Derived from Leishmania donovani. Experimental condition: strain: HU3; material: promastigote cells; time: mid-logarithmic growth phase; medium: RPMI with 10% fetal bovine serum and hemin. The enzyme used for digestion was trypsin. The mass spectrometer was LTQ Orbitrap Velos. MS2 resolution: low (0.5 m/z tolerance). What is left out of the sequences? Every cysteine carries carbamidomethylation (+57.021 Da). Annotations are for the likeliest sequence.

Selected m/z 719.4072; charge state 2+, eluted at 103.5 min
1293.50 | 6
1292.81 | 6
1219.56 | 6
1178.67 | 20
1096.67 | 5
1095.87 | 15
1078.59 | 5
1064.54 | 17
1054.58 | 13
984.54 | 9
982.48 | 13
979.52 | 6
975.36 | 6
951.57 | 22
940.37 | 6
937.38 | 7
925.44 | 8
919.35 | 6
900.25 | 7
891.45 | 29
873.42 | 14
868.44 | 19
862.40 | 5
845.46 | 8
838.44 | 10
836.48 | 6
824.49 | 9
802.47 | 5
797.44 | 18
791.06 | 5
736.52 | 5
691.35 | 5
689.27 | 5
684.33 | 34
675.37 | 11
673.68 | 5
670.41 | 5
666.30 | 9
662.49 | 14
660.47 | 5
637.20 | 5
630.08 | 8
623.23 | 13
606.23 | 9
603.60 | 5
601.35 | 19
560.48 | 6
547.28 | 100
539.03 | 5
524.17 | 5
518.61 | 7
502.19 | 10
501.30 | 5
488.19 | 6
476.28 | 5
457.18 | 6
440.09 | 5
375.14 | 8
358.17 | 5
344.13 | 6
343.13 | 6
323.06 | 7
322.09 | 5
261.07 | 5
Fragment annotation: 547.28: y4, 684.33: y5, 891.45: b9, 868.44: y7, 797.44: y6, 873.42: b9-H2O, 982.48: y8, 666.30: y5-H2O, 343.13: b4, 322.09: y2, 1078.59: y9-NH3, 736.52: b8-H2O
Candidate sequences:
1) ATAVINALHPQFR (99%)
Mods: none
Precursor mass error: +7.7 ppm
Explained intensity: 39%
Bond coverage: 7 of 12
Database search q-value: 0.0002